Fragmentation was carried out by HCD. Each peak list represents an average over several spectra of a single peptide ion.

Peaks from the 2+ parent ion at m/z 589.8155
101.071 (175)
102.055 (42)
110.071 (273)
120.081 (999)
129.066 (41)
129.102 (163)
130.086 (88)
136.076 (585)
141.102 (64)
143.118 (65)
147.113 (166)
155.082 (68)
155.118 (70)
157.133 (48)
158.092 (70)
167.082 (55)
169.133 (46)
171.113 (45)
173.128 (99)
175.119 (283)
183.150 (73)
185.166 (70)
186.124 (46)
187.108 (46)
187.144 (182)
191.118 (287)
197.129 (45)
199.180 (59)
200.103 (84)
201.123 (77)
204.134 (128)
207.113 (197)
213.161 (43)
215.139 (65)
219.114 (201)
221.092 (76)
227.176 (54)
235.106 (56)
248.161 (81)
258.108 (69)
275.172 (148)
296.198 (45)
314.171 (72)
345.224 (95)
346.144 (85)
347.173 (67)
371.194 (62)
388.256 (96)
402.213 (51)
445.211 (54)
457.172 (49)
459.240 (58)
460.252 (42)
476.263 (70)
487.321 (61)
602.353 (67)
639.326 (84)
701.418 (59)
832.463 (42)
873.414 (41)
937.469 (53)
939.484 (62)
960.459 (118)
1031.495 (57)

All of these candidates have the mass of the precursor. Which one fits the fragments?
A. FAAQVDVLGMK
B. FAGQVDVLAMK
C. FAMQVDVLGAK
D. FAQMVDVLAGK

D, peptide FAQMVDVLAGK.

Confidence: 0.99
Marked peaks:
mz,ion
147.113,y1
204.134,y2
275.172,y3
388.256,y4
487.321,y5
602.353,y6
701.418,y7
832.463,y8
219.114,b2
347.173,b3
129.102,y1-H2O
130.086,y1-NH3
186.124,y2-H2O
187.108,y2-NH3
191.118,a2
314.171,int. VDV
346.144,int. MVD
445.211,int. MVDV
101.071,imm. Q
120.081,imm. F